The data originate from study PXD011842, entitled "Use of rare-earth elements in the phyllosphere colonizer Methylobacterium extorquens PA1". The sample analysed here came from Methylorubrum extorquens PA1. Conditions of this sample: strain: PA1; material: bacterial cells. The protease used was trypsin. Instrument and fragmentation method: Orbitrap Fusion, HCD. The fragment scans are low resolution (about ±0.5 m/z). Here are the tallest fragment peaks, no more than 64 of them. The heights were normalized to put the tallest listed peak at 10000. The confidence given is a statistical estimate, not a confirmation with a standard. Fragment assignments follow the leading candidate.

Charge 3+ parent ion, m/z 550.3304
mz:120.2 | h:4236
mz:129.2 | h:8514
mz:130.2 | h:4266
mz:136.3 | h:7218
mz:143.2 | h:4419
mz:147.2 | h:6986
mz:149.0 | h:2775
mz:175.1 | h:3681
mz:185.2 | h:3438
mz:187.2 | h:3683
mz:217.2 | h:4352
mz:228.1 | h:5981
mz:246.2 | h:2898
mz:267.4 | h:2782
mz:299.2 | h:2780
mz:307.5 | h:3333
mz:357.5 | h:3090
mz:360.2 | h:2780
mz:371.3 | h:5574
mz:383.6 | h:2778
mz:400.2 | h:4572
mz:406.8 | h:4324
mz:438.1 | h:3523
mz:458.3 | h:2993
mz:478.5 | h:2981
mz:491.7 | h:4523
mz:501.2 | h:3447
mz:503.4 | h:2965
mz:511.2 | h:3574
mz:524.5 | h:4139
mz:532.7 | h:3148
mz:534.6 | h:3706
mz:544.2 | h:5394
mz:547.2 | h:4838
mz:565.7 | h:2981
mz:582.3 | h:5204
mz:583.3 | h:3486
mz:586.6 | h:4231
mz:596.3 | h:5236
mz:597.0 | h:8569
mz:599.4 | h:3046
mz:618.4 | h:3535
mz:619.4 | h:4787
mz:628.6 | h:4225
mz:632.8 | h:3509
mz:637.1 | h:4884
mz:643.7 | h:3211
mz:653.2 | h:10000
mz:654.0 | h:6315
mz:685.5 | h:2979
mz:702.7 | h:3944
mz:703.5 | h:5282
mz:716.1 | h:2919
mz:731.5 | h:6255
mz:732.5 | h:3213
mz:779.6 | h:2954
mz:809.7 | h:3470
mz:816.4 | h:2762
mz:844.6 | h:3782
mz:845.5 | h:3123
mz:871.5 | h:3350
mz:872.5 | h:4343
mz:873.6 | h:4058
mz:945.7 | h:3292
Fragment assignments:
y1 147.2
y2 246.2
y4 458.3
y9 2+ 511.2
y11 2+ 632.8
b6 2+ 371.3
b8 2+ 478.5
b9 2+ 547.2
b10 2+ 596.3
b11 2+ 653.2
b12 2+ 702.7
y2-H2O 228.1
a1 or y1-H2O 129.2
Best hit: RLDKDLVDHVIVVK
Match confidence: 99%
Matched intensity: 25%
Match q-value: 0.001
Protein's organism: Methylorubrum extorquens
Order not shown by the fragments: R1-D3, K4-D5, V7-D8